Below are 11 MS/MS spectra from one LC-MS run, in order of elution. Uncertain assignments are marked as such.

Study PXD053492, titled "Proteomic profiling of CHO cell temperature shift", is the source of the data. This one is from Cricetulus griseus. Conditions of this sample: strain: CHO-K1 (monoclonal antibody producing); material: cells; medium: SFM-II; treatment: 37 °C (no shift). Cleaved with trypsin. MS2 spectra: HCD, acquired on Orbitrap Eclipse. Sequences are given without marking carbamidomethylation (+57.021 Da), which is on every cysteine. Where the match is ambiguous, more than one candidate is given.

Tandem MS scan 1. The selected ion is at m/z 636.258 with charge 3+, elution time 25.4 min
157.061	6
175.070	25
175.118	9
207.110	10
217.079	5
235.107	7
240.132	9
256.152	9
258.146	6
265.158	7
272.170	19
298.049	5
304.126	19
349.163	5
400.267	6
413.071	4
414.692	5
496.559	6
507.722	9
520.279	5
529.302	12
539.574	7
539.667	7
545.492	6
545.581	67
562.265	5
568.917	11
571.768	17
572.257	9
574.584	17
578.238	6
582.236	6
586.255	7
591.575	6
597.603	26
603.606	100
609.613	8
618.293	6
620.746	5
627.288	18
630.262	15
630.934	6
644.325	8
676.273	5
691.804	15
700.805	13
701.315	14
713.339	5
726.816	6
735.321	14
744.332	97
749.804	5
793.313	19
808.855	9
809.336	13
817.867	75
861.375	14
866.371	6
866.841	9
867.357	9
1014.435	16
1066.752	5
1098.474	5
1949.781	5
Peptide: SSFSEEKGES(+79.97)DDEKPR - near certain, 98%
Molecular formula: C74H116N21O36P; Calculated mass: 1905.7629 Da; Bond coverage: 8 of 15; Precursor neutral mass: 1905.752 Da; Order taken from the database: E5-D11
Assignments: 603.606 (parent-H3PO4 3+); 744.332 (y13-H3PO4 2+); 817.867 (y14-H3PO4 2+); 175.070 (b2); 272.170 (y2); 793.313 (y13 2+); 304.126 (b3-H2O); 571.768 (y10-H3PO4 2+); 1014.435 (y9-H3PO4); 630.262 (parent-H2O 3+); 861.375 (y15-H3PO4 2+); 700.805 (y12-H3PO4 2+); 529.302 (y4); 207.110 (internal SF-CO); 175.118 (y1); 256.152 (y4-H2O 2+); 240.132 (internal EK-H2O); 507.722 (y9-H3PO4 2+); 866.841 (b15 2+); 644.325 (y5); 265.158 (y4 2+); 235.107 (internal SF); 400.267 (y3); 578.238 (y14 3+); 157.061 (b2-H2O); 258.146 (internal EK); 749.804 (y12 2+); 414.692 (y7-H3PO4 2+); 217.079 (internal SE); 676.273 (y11-H2O 2+)

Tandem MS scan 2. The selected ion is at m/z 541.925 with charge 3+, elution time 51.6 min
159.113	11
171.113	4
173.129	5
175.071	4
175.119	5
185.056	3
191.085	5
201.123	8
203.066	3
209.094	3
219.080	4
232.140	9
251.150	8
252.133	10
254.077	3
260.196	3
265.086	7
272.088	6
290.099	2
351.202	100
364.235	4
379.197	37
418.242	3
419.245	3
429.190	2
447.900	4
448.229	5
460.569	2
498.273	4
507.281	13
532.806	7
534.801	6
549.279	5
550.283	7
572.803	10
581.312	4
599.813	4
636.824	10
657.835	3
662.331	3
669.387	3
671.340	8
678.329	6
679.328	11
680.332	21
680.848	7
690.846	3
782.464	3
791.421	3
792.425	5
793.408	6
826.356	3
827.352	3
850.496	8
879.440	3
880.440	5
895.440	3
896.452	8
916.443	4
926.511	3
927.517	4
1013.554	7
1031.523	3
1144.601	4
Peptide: KGRPMVISSGMQSMD - likely, 75% or anything else - long shot, 25%
Precursor neutral mass: 1622.753 Da
Assignments: 507.281 (b10 2+); 572.803 (b11 2+); 636.824 (b12 2+); 671.340 (b13-H2O 2+); 265.086 (y2); 1013.554 (b10); 498.273 (b10-H2O 2+); 1144.601 (b11); 669.387 (b6); 782.464 (b7)

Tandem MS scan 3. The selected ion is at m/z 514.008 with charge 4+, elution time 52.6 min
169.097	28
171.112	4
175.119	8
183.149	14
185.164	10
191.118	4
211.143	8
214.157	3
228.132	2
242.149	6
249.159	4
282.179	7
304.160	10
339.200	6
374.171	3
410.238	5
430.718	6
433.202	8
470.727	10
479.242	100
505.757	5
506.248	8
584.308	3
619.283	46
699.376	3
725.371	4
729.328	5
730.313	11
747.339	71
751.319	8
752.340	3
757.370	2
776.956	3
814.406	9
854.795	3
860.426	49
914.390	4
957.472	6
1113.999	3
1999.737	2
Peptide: FGVPAEGRSPPPFPGEPWK selected as M+1 - long shot, 35% or anything else - likely, 65%
Precursor neutral mass: 2052.003 Da (M+1 peak)
Assignments: 479.242 (y8 2+); 860.426 (y7); 470.727 (y8-NH3 2+); 304.160 (b3); 814.406 (b8); 957.472 (y8); 430.718 (y7 2+)

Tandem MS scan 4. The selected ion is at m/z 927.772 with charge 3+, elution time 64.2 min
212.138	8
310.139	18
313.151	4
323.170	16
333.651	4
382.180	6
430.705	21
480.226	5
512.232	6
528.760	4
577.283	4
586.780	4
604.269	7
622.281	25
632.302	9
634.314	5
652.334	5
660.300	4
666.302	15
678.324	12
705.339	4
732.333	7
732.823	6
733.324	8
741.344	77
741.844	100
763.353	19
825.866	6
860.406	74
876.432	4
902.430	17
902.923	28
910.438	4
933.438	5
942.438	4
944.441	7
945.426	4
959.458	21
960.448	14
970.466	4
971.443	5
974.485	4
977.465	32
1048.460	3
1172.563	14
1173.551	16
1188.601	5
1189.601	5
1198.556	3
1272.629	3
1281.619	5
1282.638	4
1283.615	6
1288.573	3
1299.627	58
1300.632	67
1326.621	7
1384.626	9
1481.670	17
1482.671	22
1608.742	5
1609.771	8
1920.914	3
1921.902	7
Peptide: HSTPGPTPTTPPQPPDPSQPPPGPMQH selected as M+1 - near certain, 99%
Molecular formula: C122H182N34O39S; Calculated mass: 2779.3024 Da; Bond coverage: 13 of 26; Protein: E3 ubiquitin-protein ligase PPP1R11 (Ppp1r11, G3HVU9); Precursor neutral mass: 2780.294 Da (M+1 peak); Order taken from the database: H1-G5, P8-T9, P15-D16, P17-Q19, P22-G23, P24-H27
Assignments: 741.844 (y14 2+ M+1); 741.344 (y14 2+); 860.406 (y8); 1300.632 (b13 M+1); 1299.627 (b13); 977.465 (b10); 902.923 (y17 2+ M+1); 622.281 (internal PPDPSQ); 1482.671 (y14 M+1); 430.705 (y8 2+); 959.458 (b10-H2O); 763.353 (y7); 310.139 (internal PPD); 1481.670 (y14); 902.430 (y17 2+); 323.170 (internal PPQ); 666.302 (y6); 1172.563 (y11); 678.324 (b7); 632.302 (internal PPQPPD); 1384.626 (y13); 733.324 (y14-NH3 2+ M+1); 1609.771 (y15); 1921.902 (b19 M+1); 732.333 (y14-H2O 2+); 944.441 (y18-NH3 2+); 512.232 (y4); 732.823 (y14-NH3 2+); 382.180 (y7 2+); 480.226 (b5); 971.443 (y9-NH3); 1281.619 (b13-H2O); 1608.742 (b16); 876.432 (b9); 577.283 (b6); 528.760 (b11-H2O 2+); 660.300 (b7-H2O); 586.780 (y11 2+); 313.151 (internal PSQ); 333.651 (y6 2+); 1920.914 (b19)

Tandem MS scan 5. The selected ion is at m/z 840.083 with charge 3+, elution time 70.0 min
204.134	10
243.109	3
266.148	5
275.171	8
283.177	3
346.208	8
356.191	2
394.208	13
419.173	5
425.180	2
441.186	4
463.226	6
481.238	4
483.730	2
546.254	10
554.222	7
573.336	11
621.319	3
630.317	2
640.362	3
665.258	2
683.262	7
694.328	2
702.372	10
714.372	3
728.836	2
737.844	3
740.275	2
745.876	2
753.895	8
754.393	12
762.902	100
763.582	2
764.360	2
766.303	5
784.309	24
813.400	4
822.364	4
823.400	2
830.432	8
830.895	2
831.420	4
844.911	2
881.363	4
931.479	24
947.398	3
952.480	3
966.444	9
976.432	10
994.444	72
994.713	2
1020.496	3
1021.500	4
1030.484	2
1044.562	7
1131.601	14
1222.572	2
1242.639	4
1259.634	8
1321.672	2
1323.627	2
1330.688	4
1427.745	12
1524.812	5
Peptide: TEGHEETPLPPAQSLTQEGGLAAGK - likely, 75% or anything else - long shot, 25%
Precursor neutral mass: 2517.227 Da
Assignments: 762.902 (y16 2+); 994.444 (b9); 931.479 (y10); 784.309 (b7); 1131.601 (y12); 394.208 (internal PPAQ); 1427.745 (y15); 754.393 (y16-NH3 2+); 573.336 (y7); 702.372 (y8); 204.134 (y2); 976.432 (b9-H2O); 546.254 (b10 2+); 275.171 (y3); 830.432 (y9); 753.895 (y16-H2O 2+); 346.208 (y4); 683.262 (b6); 1044.562 (y11); 554.222 (b5); 266.148 (internal PPA); 766.303 (b7-H2O); 1524.812 (y16); 881.363 (b8); 481.238 (internal PPAQS); 813.400 (y9-NH3); 1242.639 (y13-NH3); 1330.688 (y14); 441.186 (b8 2+); 737.844 (b14 2+); 714.372 (y15 2+); 621.319 (y13-H2O 2+); 425.180 (b4); 844.911 (b16 2+); 1030.484 (b20 2+); 728.836 (b14-H2O 2+); 694.328 (b13 2+); 665.258 (b6-H2O)

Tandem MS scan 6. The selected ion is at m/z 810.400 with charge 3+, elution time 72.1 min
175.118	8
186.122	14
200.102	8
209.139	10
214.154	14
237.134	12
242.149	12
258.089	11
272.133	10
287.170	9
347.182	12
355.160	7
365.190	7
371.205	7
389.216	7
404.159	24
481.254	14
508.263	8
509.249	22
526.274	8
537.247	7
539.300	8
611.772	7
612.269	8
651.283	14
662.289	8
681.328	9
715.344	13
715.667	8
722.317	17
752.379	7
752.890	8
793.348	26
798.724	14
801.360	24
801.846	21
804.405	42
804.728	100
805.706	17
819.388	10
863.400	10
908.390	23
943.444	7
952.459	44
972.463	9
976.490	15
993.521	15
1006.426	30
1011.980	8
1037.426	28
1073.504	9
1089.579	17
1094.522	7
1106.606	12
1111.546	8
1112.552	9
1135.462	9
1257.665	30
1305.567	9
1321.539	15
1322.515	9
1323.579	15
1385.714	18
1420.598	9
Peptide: FGSDTQHLILNETCSSVHNLR selected as M+1 - likely, 75% or anything else - long shot, 25%
Precursor neutral mass: 2428.178 Da (M+1 peak)
Assignments: 952.459 (y16-NH3 2+); 715.344 (y12 2+); 1112.552 (b10); 972.463 (y8); 1073.504 (y9); 539.300 (y4); 175.118 (y1)

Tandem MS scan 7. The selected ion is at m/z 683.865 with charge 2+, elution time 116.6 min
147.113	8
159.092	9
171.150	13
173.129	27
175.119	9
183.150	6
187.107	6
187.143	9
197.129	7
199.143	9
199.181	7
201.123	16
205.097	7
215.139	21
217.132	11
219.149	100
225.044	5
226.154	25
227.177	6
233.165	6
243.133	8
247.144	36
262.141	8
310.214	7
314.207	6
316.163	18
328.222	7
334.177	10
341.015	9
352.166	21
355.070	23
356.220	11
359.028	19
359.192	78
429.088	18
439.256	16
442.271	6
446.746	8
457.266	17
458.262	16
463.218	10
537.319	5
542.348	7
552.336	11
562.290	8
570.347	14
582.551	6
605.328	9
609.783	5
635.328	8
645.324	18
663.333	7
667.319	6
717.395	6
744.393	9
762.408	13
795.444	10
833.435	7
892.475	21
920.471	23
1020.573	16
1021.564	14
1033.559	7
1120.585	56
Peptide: FVSISDLFVPKD - near certain, 99%
Molecular formula: C65H99N13O19; Calculated mass: 1365.7180 Da; Bond coverage: 8 of 11; Precursor neutral mass: 1365.715 Da; Order taken from the database: F1-V2, D6-L7, K11-D12
Assignments: 219.149 (a2); 359.192 (y3); 1120.585 (y10); 247.144 (b2); 173.129 (internal SI-CO); 226.154 (internal PK); 920.471 (y8); 316.163 (b3-H2O); 201.123 (internal SI); 458.262 (y4); 762.408 (b7); 334.177 (b3); 463.218 (internal SDLF); 605.328 (y5); 744.393 (b7-H2O); 262.141 (y2); 833.435 (y7); 1033.559 (y9); 197.129 (internal VP); 187.107 (internal VS)

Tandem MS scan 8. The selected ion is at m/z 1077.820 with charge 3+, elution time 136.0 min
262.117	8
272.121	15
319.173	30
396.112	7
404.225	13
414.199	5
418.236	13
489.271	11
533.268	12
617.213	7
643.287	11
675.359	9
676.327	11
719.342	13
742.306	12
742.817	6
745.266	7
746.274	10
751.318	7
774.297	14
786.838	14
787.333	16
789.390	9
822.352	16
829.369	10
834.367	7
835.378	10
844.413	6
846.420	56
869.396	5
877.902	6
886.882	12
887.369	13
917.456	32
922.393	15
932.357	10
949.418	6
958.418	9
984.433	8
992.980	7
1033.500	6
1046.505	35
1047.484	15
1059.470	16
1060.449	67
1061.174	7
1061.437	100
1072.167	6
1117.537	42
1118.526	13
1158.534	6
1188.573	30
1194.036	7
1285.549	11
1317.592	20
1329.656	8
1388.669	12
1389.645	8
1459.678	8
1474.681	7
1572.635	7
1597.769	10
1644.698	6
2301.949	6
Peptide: LDS(+79.97)PPPSPITEASEAAEAAEAAEAGNWAVSGR - likely, 80% or LDSPPPS(+79.97)PITEASEAAEAAEAAEAGNWAVSGR - long shot, 5%
Precursor neutral mass: 3230.438 Da
Assignments, taking the likeliest candidate: 846.420 (y8); 1117.537 (y11); 1046.505 (y10); 917.456 (y9); 1188.573 (y12); 319.173 (y3); 1317.592 (y13); 272.121 (internal EAA); 774.297 (b7); 418.236 (y4); 1388.669 (y14); 1285.549 (b12); 489.271 (y5); 676.327 (b7-H3PO4); 675.359 (y6); 789.390 (y7); 984.433 (b9); 1459.678 (y15); 1474.681 (b15-H3PO4); 396.112 (b3)

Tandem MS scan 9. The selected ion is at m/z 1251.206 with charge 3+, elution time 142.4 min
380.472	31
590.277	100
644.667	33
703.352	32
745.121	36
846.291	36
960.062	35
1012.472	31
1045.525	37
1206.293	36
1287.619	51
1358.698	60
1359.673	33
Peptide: DLDEDEEGTDEDDVETDEDLLAELNEVLGEEQK selected as M+1 - toss-up, 60% or anything else - toss-up, 40%
Precursor neutral mass: 3750.596 Da (M+1 peak)
Assignments: 590.277 (y5); 1358.698 (y12); 1287.619 (y11); 1045.525 (y9); 846.291 (b7); 703.352 (y6)

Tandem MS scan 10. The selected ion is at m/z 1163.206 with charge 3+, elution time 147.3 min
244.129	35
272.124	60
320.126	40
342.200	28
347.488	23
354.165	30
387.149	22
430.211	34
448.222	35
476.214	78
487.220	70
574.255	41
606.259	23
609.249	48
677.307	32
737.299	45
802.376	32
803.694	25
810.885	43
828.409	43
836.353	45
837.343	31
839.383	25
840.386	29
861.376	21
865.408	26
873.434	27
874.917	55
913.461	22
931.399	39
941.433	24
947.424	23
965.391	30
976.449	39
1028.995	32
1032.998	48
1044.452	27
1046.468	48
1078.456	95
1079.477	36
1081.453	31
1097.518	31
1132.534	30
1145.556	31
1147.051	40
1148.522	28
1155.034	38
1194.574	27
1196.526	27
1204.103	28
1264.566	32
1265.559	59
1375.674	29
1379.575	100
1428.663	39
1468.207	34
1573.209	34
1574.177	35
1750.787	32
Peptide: LDLPPYESFDELWDKLQMAIENTQGFDGVD selected as M+2 - toss-up, 55% or anything else - toss-up, 45%
Precursor neutral mass: 3486.596 Da (M+2 peak)
Assignments: 1379.575 (y13-NH3); 487.220 (internal PPYE); 272.124 (y3-H2O); 1265.559 (y12); 609.249 (y6); 737.299 (y7); 828.409 (b7); 1155.034 (y20 2+); 342.200 (b3); 1194.574 (b20-NH3 2+); 387.149 (y4-H2O)

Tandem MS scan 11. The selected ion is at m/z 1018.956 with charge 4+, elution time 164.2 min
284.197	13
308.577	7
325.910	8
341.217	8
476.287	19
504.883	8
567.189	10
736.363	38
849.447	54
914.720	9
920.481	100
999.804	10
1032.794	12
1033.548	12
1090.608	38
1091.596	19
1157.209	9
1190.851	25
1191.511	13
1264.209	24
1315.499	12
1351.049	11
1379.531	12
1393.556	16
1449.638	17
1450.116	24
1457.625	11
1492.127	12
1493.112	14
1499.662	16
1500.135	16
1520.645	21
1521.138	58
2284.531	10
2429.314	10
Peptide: GILGYTEDQVVSCDFNSDSHSSTFDAGAGIALNDNFVK plus a sodium ion in place of a proton (+21.982 Da), site not determined - toss-up, 40% or anything else - toss-up, 60%
Precursor neutral mass: 4071.795 Da
Assignments: 920.481 (y8); 1521.138 (b29 2+ M+1); 849.447 (y7); 736.363 (y6); 1090.608 (y10); 1520.645 (b29 2+); 1449.638 (y27 2+); 284.197 (b3); 1032.794 (y29 3+); 1492.127 (b28 2+); 1033.548 (y9); 341.217 (b4)